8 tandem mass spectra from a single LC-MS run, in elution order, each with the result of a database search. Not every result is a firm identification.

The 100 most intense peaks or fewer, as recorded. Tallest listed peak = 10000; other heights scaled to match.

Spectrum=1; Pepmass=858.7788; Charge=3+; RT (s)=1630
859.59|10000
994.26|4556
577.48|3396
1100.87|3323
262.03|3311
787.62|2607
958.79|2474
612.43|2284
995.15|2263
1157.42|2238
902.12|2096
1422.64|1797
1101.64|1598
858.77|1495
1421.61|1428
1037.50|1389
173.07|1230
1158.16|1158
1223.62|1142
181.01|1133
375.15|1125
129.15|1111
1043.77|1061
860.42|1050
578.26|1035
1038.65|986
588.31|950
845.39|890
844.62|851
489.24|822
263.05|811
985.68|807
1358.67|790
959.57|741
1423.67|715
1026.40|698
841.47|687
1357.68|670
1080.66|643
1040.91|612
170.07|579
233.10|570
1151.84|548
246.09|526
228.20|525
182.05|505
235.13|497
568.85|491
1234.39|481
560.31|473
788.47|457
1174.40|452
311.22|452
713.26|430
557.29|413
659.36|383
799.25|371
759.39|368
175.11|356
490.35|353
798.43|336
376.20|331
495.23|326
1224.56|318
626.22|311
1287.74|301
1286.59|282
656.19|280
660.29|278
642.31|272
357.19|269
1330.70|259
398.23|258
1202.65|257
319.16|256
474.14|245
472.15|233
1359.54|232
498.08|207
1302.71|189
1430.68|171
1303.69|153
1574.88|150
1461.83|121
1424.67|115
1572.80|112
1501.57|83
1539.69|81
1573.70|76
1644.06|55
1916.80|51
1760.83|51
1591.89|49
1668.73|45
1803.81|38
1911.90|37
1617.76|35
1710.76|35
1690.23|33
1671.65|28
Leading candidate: NM(ox)INVALNN(deam)GTLQHPVKGVHTGSR
Match probability: 65%
Not ruled out: NM(ox)INVALNNGTLQ(deam)HPVKGVHTGSR [20%]; NM(ox)INVALN(deam)NGTLQHPVKGVHTGSR [10%]
Fragment assignments for the first candidate:
175.11  y1
262.03  y2 or b2
319.16  y3
375.15  b3
376.20  b3 13C
472.15  b4-17
489.24  b4
490.35  b4 13C
557.29  y5
560.31  a5
588.31  b5
642.31  b6-17
656.19  y6
659.36  b6
713.26  y7
759.39  y14^2+
787.62  y15^2+
841.47  y8
845.39  y16^2+
902.12  y17^2+
958.79  y18^2+
994.26  y19^2+
1037.50  y10
1038.65  y10 13C
1043.77  y20^2+
1100.87  y21^2+
1174.40  y11
1302.71  y12
1303.69  y12 13C

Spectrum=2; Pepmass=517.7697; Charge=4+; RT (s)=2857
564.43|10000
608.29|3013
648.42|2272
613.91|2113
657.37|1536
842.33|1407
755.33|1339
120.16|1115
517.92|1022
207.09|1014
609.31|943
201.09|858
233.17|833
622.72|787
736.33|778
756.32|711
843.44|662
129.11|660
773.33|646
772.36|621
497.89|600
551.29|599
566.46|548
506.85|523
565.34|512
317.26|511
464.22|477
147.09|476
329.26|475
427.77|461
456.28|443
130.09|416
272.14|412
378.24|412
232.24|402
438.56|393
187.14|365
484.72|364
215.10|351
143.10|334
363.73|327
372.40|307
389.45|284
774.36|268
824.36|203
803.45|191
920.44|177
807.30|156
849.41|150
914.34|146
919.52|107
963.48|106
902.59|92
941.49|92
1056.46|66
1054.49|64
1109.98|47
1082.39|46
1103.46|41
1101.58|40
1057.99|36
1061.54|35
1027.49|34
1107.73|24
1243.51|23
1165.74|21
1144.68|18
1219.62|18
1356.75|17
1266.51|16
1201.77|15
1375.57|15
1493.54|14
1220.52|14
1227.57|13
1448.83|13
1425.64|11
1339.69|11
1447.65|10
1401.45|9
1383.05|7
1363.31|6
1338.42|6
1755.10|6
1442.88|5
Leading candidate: GRN(deam)RGLAQGTDVSFGSFGLK
Match probability: 75%
Not ruled out: GR(cit)NRGLAQGTDVSFGSFGLK [5%]
Fragment assignments for the first candidate:
120.16  F immonium
129.11  y1-18
147.09  y1
317.26  y3
329.26  b3
363.73  b7^2+
378.24  y7^2+
427.77  b8^2+
456.28  b9^2+
464.22  y4
497.89  b10-18^2+
551.29  y5
564.43  b11^2+
608.29  y6
609.31  y6 13C
613.91  b12^2+
648.42  b13-18^2+
657.37  b13^2+
755.33  y7
756.32  y7 13C
824.36  y8-18
842.33  y8
843.44  y8 13C

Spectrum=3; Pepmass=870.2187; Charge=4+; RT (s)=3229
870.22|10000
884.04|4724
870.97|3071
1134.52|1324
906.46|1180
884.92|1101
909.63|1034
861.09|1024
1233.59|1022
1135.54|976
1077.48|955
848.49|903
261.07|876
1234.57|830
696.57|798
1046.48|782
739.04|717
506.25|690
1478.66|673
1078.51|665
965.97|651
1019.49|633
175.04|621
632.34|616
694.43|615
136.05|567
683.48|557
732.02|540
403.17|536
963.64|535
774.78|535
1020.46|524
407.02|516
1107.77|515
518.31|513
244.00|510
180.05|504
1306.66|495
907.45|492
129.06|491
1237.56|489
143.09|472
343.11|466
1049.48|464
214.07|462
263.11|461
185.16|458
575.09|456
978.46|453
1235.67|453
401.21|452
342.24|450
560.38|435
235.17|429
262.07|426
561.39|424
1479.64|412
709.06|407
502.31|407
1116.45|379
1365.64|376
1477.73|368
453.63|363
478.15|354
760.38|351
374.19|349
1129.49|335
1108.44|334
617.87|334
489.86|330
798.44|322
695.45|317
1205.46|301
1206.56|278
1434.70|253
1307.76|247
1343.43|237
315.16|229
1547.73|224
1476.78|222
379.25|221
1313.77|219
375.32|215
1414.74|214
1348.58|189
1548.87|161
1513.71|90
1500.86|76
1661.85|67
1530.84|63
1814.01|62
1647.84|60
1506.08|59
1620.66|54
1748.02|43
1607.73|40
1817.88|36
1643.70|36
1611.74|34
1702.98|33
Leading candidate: AAAQPHRFVGIN(deam)QAGQVALLQTQGNPDGHVILR
Match probability: 75%
Not ruled out: AAAQPHRFVGINQ(deam)AGQVALLQTQGNPDGHVILR [10%]
Fragment assignments for the first candidate:
143.09  b2
175.04  y1
214.07  b3
342.24  b4
401.21  y3
453.63  y8^2+
489.86  b9^2+
518.31  b10^2+
575.09  b11^2+
632.34  b12^2+
694.43  y6
695.45  y6 13C
732.02  b14^2+
739.04  y21^3+
760.38  b15^2+
906.46  y8
907.45  y8 13C
909.63  b18^2+
965.97  b19^2+
978.46  b9
1046.48  y29^3+
1077.48  y10
1078.51  y10 13C
1108.44  y21^2+
1205.46  y11
1206.56  y11 13C
1306.66  y12
1307.76  y12 13C
1434.70  y13
1547.73  y14
1548.87  y14 13C
1647.84  b16
1817.88  b18

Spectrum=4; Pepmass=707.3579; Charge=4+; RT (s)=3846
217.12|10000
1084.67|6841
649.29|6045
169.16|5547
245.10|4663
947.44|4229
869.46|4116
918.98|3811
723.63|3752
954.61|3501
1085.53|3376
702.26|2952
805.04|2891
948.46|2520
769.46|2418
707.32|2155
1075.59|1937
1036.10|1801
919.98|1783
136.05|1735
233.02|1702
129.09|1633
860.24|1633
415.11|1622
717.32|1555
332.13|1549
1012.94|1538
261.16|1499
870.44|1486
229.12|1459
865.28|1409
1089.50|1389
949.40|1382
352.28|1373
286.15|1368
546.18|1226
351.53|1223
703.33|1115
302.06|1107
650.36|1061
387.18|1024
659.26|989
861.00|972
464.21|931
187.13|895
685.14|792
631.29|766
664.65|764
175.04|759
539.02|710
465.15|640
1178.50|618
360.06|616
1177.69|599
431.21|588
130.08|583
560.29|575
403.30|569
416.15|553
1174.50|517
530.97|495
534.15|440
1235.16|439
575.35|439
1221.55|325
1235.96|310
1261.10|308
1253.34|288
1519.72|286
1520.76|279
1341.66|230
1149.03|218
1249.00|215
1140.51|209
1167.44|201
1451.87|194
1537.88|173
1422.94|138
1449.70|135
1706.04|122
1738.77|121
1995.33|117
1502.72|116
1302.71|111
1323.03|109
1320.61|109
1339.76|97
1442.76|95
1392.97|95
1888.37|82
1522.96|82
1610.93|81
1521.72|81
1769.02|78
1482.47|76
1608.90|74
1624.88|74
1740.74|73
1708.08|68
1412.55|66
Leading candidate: IMLDGEPYAVEASEFVKP(ox)GKGQAFAR
Match probability: 70%
Fragment assignments:
136.05  Y immonium
175.04  y1
217.12  a2
229.12  y2-17
245.10  b2
464.21  y4
575.35  y5-17
649.29  y6
650.36  y6 13C
659.26  b6
723.63  y20^3+
769.46  y14^2+
805.04  y15^2+
869.46  y16^2+
918.98  y17^2+
947.44  y9
948.46  y9 13C
954.61  y18^2+
1036.10  y19^2+
1075.59  y10
1084.67  y20^2+
1089.50  b10
1149.03  y21^2+
1174.50  y11
1177.69  y22^2+
1235.16  y23^2+
1519.72  y14-18
1608.90  y15

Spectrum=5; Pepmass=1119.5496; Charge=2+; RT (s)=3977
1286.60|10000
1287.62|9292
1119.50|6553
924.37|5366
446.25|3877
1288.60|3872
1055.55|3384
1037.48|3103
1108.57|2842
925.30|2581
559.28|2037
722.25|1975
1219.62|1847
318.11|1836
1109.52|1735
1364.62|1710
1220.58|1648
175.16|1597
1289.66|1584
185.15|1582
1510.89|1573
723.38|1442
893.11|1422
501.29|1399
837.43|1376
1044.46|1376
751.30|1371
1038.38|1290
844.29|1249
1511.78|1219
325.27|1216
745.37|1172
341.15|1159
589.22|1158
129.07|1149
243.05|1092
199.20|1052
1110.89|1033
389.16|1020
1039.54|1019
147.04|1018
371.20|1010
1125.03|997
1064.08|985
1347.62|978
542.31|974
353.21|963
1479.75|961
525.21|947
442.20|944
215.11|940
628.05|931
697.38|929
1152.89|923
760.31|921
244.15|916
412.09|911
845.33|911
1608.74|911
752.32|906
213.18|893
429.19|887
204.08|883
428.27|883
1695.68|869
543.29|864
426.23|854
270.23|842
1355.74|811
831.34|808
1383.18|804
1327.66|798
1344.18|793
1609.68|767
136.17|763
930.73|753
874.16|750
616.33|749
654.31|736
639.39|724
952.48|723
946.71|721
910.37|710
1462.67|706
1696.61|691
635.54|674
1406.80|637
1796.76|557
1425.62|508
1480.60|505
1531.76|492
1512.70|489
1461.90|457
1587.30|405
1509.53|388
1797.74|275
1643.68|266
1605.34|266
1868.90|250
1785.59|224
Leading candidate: VIGTATSEN(deam)GAQAISDYLGANGK
Match probability: 98%
Bonds covered: 20 of 22
Fragment assignments:
129.07  y1-18
136.17  Y immonium
147.04  y1
185.15  a2
204.08  y2
213.18  b2
270.23  b3
318.11  y3
353.21  b4-18
371.20  b4
389.16  y4
428.27  y5-18
429.19  y5-17
442.20  b5
446.25  y5
525.21  b6-18
542.31  y6-17
543.29  b6
559.28  y6
654.31  y13^2+
722.25  y7
837.43  y8
924.37  y9
925.30  y9 13C
1037.48  y10
1038.38  y10 13C
1108.57  y11
1109.52  y11 13C
1286.60  a14
1347.62  y14-17
1364.62  y14
1462.67  y15-17
1479.75  y15
1480.60  y15 13C
1608.74  y16
1609.68  y16 13C
1695.68  y17
1696.61  y17 13C
1796.76  y18
1797.74  y18 13C

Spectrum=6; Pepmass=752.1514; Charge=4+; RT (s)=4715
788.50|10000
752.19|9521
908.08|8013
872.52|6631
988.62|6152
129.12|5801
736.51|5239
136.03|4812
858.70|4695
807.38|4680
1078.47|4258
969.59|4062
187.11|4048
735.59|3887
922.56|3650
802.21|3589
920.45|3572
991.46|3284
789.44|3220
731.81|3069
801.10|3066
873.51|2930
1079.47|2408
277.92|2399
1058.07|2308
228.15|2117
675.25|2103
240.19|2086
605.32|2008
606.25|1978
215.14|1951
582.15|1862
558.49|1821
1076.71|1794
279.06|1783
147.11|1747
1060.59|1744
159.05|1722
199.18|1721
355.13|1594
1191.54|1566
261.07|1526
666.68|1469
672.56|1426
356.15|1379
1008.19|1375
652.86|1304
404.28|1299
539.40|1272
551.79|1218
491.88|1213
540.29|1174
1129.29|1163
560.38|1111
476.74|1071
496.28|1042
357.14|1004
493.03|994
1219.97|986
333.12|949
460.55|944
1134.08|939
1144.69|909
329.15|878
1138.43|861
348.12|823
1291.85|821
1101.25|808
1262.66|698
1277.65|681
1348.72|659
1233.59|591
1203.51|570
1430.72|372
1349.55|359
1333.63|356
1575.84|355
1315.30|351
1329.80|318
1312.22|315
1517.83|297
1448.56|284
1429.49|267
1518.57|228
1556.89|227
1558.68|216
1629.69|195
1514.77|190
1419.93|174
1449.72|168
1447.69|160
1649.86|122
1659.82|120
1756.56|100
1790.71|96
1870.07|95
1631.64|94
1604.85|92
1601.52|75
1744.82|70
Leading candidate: unassigned

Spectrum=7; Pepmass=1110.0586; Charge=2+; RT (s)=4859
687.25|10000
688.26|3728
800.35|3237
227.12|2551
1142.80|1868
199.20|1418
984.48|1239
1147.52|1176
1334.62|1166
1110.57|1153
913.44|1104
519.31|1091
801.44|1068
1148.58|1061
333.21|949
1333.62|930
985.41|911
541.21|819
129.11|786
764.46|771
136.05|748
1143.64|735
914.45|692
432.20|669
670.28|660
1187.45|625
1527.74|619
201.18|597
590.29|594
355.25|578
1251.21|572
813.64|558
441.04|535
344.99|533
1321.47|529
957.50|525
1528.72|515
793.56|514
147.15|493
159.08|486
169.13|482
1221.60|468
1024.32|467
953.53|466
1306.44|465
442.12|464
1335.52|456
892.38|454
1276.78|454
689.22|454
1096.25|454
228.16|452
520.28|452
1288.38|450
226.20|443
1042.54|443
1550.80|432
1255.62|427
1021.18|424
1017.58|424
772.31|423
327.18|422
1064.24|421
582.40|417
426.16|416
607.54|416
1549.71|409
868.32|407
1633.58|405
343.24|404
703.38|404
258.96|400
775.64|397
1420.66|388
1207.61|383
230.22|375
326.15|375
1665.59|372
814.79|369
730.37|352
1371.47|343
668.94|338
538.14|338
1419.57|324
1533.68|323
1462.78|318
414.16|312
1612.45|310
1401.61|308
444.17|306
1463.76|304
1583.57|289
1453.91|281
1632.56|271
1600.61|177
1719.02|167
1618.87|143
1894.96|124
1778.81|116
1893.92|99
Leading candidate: LLVDNN(deam)SEGEYAIIPASVADK
Match probability: 55%
Not ruled out: LLVDN(deam)NSEGEYAIIPASVADK [40%]
Fragment assignments for the first candidate:
129.11  y1-18
136.05  Y immonium
147.15  y1
199.20  a2
227.12  b2
326.15  b3
333.21  y3
414.16  y4-18
432.20  y4
519.31  y5
520.28  y5 13C
538.14  b5-17
590.29  y6
687.25  y7
688.26  y7 13C
800.35  y8
801.44  y8 13C
868.32  b8-18
913.44  y9
914.45  y9 13C
984.48  y10
985.41  y10 13C
1147.52  y11
1148.58  y11 13C
1306.44  b12
1333.62  y13
1401.61  b13-18
1419.57  b13
1462.78  y14
1463.76  y14 13C
1549.71  y15
1550.80  y15 13C
1778.81  y17

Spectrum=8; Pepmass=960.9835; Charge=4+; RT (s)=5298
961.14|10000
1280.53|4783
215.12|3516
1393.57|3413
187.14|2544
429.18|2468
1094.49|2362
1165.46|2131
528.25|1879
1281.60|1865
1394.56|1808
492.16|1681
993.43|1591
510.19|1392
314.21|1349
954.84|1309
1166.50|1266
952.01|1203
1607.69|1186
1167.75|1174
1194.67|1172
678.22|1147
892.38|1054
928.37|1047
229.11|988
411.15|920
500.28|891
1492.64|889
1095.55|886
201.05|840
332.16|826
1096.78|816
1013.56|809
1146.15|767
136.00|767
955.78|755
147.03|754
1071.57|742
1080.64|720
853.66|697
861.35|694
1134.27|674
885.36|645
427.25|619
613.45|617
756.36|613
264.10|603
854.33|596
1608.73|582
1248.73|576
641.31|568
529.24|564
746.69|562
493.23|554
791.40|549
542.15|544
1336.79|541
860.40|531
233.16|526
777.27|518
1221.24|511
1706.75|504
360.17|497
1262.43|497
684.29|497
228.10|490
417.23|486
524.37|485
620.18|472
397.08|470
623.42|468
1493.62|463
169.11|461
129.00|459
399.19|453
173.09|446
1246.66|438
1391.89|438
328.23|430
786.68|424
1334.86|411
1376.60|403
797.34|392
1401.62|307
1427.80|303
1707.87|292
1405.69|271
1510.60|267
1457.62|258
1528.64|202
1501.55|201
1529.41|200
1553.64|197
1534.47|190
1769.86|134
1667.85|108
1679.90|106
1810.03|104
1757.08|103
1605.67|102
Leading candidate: SILDNLRNEIARPDASTAELIETLFTFM(ox)DEDRK at M+1
Match probability: 95%
Bonds covered: 12 of 32
Fragment assignments:
129.00  y1-18
147.03  y1
173.09  a2
201.05  b2
215.12  b4^2+
314.21  b3
411.15  b4-18
429.18  b4
528.25  b9^2+
952.01  y15^2+
1262.43  b23^2+
1336.79  y23^2+
1393.57  y24^2+
1401.62  y11-17
1457.62  y25^2+
1492.64  b13
1493.62  b13 13C
1607.69  b14
1608.73  b14 13C
1706.75  y29^2+
1769.86  b31^2+

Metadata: Proteolysis: trypsin. Instrument and fragmentation method: Orbitrap Fusion, HCD. Low-resolution MS/MS; allow 0.5 m/z on fragment masses.